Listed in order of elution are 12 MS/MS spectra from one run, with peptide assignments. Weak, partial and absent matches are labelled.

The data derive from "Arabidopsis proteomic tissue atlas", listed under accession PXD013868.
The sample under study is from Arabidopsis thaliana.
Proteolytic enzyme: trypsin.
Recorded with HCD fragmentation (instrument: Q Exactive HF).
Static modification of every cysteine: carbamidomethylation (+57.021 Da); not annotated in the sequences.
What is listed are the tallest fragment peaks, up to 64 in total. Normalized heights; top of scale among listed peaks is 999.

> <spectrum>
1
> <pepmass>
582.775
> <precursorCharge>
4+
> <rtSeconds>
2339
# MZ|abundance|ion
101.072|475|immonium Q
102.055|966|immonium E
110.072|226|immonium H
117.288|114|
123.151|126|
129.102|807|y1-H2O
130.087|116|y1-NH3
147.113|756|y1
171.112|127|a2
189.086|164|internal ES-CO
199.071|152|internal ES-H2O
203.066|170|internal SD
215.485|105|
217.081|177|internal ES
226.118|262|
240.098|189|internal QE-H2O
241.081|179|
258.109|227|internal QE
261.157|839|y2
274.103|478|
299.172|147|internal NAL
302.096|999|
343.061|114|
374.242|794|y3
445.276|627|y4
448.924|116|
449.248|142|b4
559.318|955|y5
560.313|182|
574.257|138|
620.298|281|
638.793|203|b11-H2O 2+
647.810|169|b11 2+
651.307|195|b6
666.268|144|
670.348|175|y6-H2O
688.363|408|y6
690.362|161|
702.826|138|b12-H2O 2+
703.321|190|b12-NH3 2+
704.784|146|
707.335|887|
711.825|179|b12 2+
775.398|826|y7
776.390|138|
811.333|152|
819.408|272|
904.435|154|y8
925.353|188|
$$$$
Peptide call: TPLHSDEKQEEQESENALNK as its M+2 isotope
Assignment confidence: 0.98
Molecular formula: C95H152N28O40; Matched intensity: 67%; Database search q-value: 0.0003

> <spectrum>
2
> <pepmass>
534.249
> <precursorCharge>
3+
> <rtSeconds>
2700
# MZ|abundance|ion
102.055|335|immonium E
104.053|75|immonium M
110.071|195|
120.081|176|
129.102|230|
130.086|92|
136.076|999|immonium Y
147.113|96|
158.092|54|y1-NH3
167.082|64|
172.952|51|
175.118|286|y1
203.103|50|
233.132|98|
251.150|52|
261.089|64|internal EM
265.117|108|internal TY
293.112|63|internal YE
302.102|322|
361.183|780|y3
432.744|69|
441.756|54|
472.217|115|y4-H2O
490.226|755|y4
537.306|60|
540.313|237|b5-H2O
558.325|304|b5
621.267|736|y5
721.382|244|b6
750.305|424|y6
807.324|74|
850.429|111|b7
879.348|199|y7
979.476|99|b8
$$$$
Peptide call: KQSLTYEEMEGER as its M+1 isotope
Assignment confidence: 0.99
Molecular formula: C66H106N18O26S; Matched intensity: 78%; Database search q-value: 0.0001

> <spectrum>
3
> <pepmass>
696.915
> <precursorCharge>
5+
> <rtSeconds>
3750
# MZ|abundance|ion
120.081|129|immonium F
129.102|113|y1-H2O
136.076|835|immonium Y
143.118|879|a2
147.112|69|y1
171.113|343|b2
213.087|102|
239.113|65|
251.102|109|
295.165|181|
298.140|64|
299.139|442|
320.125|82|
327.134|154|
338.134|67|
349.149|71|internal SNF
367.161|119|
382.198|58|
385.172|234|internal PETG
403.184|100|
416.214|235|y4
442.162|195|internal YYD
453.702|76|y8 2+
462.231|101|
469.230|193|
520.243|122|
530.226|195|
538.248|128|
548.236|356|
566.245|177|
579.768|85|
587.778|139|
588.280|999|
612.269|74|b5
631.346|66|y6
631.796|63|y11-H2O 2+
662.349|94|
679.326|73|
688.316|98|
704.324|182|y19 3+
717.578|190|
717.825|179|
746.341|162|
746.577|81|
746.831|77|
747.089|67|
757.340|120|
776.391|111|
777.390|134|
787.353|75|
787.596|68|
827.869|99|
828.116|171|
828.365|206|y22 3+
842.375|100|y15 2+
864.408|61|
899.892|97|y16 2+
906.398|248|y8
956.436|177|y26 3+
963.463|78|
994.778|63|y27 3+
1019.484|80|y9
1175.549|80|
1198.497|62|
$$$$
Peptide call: AVYYDPETGKEDPSKN(+0.98)GVCSNFLCDSKPGDK as its M+2 isotope
Assignment confidence: 0.85
Molecular formula: C148H224N38O55S2; Matched intensity: 43%

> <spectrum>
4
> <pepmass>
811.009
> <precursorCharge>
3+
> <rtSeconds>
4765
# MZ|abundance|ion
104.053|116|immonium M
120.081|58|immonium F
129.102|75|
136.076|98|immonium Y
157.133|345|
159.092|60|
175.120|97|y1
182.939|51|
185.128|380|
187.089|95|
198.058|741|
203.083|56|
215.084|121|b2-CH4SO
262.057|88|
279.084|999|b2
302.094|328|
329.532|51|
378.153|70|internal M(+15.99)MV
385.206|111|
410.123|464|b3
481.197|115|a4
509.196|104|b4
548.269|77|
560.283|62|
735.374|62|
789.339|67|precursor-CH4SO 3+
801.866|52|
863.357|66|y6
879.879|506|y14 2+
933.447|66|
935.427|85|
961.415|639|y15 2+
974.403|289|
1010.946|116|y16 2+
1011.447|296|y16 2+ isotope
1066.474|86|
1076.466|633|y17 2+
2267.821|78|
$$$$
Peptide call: MM(+15.99)MVYPVRPDSEDCSFYMR as its M+1 isotope
Assignment confidence: 0.70
Runners-up: M(+15.99)MMVYPVRPDSEDCSFYMR as its M+1 isotope (0.20)

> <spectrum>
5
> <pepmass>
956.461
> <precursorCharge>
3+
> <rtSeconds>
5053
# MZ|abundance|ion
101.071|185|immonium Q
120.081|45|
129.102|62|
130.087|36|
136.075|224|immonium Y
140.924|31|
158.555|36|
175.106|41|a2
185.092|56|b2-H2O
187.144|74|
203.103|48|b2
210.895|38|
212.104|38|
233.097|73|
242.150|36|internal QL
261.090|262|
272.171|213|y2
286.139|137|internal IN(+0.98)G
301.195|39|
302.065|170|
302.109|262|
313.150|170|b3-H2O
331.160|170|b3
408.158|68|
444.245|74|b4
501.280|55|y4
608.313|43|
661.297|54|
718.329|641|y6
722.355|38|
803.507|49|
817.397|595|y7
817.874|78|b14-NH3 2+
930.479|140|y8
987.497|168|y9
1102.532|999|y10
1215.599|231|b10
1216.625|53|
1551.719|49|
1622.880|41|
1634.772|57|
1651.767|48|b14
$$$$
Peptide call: TTQLTQYLHEDGYTIN(+0.98)GIVGCTQPR as its M+1 isotope
Assignment confidence: 0.90
Molecular formula: C123H192N34O43S; Matched intensity: 73%

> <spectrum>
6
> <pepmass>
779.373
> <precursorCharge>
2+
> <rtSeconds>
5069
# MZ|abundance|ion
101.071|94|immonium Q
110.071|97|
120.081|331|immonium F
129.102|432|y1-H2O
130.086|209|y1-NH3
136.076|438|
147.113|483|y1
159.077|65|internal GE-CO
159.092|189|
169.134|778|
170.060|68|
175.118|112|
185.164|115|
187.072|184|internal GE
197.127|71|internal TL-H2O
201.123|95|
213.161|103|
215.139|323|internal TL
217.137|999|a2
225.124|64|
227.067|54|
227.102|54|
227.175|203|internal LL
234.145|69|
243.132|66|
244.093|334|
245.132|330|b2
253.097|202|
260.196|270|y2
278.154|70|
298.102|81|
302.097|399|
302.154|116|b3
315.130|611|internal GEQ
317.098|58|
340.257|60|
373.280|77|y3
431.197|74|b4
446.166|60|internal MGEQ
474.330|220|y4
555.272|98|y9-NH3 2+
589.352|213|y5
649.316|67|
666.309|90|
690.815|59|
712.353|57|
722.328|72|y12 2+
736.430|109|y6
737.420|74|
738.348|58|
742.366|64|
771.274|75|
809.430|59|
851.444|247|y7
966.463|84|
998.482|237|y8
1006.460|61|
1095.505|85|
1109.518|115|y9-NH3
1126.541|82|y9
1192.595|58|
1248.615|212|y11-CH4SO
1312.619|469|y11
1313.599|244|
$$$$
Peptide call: IMGEQM(+15.99)DFDTLLK as its M+1 isotope
Assignment confidence: 0.99
Molecular formula: C67H109N15O23S2; Matched intensity: 60%; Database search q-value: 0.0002

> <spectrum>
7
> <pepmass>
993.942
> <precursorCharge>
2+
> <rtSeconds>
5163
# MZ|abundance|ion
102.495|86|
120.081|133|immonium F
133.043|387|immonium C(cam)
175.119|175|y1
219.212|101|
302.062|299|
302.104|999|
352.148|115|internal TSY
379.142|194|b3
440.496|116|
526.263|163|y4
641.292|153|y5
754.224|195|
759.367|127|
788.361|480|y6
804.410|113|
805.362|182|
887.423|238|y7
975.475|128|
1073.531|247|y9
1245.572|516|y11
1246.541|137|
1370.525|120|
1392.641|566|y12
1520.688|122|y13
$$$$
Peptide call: FACSQFGDSVVFDTSYR as its M+1 isotope
Assignment confidence: 0.99
Molecular formula: C88H124N22O29S; Matched intensity: 57%; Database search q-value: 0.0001

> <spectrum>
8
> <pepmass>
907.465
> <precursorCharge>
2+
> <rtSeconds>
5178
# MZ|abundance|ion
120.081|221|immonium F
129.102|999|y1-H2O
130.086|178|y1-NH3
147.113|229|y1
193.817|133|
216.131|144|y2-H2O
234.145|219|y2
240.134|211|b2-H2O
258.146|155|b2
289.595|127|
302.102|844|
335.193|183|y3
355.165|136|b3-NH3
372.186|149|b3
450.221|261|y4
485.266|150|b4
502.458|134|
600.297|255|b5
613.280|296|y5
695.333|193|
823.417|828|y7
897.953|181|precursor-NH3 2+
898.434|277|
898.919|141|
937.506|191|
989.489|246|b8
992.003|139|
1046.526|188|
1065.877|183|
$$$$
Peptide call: KENLDFELPLYDTSK as its M+2 isotope
Assignment confidence: 0.99
Molecular formula: C82H126N18O28; Matched intensity: 66%; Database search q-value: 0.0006

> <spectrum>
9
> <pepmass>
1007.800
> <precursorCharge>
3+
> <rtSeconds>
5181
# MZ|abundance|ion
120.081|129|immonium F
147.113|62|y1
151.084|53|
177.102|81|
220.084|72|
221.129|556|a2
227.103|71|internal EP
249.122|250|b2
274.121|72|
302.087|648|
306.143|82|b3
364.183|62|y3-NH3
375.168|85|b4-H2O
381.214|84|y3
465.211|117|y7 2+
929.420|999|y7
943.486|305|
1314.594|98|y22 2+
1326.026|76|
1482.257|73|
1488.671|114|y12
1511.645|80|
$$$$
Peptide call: TFGSPWSNEPSKVDPEFSVPQCYYAK as its M+1 isotope
Assignment confidence: 0.90
Molecular formula: C138H194N32O43S; Matched intensity: 65%; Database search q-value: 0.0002

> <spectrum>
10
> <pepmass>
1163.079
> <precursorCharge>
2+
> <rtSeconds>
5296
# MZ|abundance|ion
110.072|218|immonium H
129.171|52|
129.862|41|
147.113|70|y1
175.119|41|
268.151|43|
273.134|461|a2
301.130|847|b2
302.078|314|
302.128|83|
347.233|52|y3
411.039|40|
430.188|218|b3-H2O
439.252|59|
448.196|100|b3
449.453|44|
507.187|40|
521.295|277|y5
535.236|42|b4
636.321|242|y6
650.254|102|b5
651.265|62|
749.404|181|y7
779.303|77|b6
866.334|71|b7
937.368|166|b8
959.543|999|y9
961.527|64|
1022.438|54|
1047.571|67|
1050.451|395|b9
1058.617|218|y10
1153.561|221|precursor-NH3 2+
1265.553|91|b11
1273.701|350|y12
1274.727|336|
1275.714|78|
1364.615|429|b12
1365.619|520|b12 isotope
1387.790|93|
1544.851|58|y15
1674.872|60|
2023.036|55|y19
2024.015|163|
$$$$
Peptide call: HYFSDESAISQVPILDSSSIK as its M+2 isotope
Assignment confidence: 0.99
Molecular formula: C103H159N25O36; Matched intensity: 79%; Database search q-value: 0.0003

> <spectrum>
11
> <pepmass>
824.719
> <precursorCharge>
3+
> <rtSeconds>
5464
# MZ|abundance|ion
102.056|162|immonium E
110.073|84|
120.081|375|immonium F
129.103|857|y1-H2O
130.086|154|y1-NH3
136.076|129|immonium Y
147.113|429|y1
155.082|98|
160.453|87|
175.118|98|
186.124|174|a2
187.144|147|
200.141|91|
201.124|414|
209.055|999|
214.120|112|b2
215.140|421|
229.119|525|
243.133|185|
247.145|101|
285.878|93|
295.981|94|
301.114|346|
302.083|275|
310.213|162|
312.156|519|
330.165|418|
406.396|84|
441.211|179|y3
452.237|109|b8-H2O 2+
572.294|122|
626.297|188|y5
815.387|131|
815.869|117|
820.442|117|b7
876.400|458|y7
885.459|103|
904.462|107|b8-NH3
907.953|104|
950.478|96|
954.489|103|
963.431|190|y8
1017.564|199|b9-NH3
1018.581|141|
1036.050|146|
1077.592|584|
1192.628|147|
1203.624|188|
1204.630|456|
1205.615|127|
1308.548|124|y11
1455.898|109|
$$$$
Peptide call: NVKPFSFTLEEDTSSYGQYMK as its M+1 isotope
Assignment confidence: 0.90
Molecular formula: C111H163N25O37S; Matched intensity: 34%; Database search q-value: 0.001

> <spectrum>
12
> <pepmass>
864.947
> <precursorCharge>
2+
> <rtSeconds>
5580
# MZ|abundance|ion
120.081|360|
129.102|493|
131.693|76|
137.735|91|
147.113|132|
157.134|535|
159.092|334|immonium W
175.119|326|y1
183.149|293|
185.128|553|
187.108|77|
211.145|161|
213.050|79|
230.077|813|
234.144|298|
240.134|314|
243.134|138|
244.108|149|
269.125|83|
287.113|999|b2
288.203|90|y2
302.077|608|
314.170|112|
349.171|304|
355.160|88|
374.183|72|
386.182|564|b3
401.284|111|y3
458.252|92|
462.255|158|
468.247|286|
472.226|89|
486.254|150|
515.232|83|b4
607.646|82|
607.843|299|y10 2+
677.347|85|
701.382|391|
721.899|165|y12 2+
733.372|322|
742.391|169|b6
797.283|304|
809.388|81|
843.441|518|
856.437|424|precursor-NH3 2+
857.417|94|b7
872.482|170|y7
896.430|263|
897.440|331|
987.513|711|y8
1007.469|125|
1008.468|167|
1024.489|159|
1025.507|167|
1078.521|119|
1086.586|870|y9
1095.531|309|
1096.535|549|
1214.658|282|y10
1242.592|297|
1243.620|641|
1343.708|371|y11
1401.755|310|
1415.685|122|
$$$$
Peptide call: (+43.01)-GWVEKVDEENVLIR
Assignment confidence: 0.75